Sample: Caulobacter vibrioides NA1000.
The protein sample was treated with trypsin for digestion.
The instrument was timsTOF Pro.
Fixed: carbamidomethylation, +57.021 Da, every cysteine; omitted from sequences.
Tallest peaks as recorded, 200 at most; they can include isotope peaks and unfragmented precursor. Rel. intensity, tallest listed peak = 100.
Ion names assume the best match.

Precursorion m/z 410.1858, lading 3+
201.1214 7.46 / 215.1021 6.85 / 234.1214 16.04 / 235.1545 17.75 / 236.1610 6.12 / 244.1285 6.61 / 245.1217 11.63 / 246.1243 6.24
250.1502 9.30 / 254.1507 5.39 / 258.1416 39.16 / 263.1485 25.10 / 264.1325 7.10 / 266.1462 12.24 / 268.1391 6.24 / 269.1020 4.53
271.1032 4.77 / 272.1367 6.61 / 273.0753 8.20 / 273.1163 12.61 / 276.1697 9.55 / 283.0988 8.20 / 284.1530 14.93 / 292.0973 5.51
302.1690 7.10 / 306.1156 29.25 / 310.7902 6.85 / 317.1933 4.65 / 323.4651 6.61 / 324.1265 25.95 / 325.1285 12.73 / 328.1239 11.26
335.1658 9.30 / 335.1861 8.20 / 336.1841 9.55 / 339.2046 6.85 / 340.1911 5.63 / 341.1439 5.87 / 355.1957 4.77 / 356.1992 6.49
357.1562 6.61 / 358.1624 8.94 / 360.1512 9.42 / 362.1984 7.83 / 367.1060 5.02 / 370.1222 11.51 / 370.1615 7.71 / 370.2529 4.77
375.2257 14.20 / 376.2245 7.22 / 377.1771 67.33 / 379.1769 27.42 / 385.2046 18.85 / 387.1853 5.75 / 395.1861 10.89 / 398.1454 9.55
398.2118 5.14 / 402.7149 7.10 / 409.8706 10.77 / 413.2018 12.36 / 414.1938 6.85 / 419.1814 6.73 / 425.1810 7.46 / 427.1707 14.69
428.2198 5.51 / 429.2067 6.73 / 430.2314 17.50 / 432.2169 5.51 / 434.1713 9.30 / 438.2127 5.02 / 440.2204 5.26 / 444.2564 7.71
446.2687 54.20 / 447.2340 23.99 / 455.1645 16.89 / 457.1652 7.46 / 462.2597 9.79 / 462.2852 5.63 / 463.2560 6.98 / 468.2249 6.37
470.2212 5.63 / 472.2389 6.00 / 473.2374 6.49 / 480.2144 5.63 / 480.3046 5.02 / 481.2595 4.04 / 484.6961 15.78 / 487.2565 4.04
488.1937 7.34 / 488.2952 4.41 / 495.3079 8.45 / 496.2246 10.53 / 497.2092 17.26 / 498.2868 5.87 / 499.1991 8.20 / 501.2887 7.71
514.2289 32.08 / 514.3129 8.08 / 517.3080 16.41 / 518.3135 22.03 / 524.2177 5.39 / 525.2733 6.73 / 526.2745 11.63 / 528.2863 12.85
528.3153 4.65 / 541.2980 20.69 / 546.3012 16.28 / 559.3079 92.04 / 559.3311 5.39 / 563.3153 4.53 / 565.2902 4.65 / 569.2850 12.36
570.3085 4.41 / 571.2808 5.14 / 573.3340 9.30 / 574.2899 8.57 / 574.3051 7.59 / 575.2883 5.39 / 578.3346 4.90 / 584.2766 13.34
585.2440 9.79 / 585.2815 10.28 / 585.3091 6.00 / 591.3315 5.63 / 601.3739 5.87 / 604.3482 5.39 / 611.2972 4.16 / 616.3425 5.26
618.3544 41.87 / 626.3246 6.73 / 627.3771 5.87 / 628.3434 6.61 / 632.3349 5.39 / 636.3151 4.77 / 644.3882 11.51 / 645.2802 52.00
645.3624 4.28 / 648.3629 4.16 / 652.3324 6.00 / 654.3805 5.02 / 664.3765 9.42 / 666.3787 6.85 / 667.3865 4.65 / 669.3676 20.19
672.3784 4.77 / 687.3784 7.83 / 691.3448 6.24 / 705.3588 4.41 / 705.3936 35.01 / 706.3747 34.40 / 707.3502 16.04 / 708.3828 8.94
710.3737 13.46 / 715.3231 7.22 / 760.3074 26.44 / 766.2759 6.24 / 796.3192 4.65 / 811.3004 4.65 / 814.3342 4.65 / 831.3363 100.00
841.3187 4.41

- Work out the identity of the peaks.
  y3 at 377.1771; y4 at 514.2289; y5 at 645.2802; y6 at 760.3074; y7 at 831.3363; y8++ at 484.6961; b3 at 398.2118; b5 at 584.2766; b6 at 715.3231; b6++ at 358.1624; y2-H2O at 272.1367; y2-NH3 at 273.1163; y3-NH3 at 360.1512; y4-H2O at 496.2246; y4-NH3 at 497.2092; int HAD at 324.1265; int HADM at 455.1645; int HAD isotope at 325.1285; b5 isotope at 585.2815

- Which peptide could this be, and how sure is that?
  1. FLHADMHSDR - confident, 99%

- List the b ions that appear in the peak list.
  b3, b5 and b6.

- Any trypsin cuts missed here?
  No missed cleavages.